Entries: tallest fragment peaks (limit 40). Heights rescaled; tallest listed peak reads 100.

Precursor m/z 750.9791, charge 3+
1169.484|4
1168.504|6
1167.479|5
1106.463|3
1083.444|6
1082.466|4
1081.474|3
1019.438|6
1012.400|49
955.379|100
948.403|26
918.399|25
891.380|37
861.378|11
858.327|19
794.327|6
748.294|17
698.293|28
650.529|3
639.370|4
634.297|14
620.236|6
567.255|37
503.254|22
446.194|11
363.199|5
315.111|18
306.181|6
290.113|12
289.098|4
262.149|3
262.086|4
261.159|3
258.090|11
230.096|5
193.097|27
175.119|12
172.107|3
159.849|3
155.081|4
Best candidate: KEDSC(+57.02)QLGYSAGPC(+57.02)MGM(+15.99)TSR (98%)
Modifications: carbamidomethylation on C5, carbamidomethylation on C14 and oxidation on M17
Calculated monoisotopic mass: 2249.9174 Da
Mass error: -0.8 ppm
Cleavages seen: 13 of 19
Species: Homo sapiens
Assigned peaks: 955.379: y8 | 1012.400: y9 | 891.380: y8-CH4SO | 567.255: y5 | 698.293: y6 | 948.403: y9-CH4SO | 918.399: b8 | 503.254: y5-CH4SO | 858.327: y7 | 315.111: int(GPC(+57.02)) | 748.294: b6 | 634.297: y6-CH4SO | 175.119: y1 | 861.378: b7 | 258.090: int(PC(+57.02)) | 1019.438: y10-CH4SO | 794.327: y7-CH4SO | 1168.504: b10 | 1083.444: y10 | 620.236: b5 | 230.096: int(PC(+57.02)-CO) | 363.199: y3 | 155.081: int(GP) | 289.098: int(C(+57.02)Q) | 262.149: y2

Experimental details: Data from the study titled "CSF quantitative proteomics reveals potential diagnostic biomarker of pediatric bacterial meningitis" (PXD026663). Sample source (organism): Homo sapiens. Conditions of this sample: material: cerebrospinal fluid. Enzymatic digestion was performed using trypsin. Instrument: Q Exactive. Where isotope peaks gave a fragment's charge, it was converted to its singly charged m/z.